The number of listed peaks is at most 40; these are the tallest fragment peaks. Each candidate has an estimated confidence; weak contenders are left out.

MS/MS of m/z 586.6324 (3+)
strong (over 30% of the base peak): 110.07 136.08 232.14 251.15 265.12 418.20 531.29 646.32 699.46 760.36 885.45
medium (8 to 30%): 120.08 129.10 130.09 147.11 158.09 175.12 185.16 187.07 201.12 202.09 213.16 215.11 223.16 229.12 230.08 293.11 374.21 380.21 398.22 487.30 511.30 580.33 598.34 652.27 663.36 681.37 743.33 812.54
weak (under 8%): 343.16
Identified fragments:
y1 +R 175.12
y2 +G 232.14
y4 +GE 418.20
y5 +I 531.29
y6 +D 646.32
y7 +N 760.36
b2 +HL 251.15
b3 +F 398.22
b4 +L 511.30
b5 +S 598.34
b8 +TAD 885.45
y1-NH3 158.09
y2-NH3 215.11
y7-NH3 743.33
b3-H2O 380.21
b5-H2O 580.33
b6-H2O 681.37
a2 223.16
int. AD 187.07
int. LS 201.12
int. DI 229.12
int. ND 230.08
int. DIN 343.16
imm H 110.07
imm F 120.08
Peptide call: HLFLSTADINDIGEGR
Estimated confidence: 0.99
Modified residues: none | Chemical formula: C76H120N22O26 | Theoretical neutral mass: 1756.8744 Da | Cleavages seen: 11 of 15 | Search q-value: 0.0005 | Observed mass: 1756.875 Da | Order taken from the database: H1-L2, T6-D8, G13-E14

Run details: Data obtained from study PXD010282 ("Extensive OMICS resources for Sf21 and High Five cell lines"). Species in the dataset: Spodoptera frugiperda and Trichoplusia ni. Sample details: strain: Sf21; material: cells; extract: tryptic peptides, high pH reversed-phase prefractionated; method: MaxQuant Andromeda peak list, HCD FTMS. Protease: trypsin. Note that fragments of known charge are reported as if singly charged.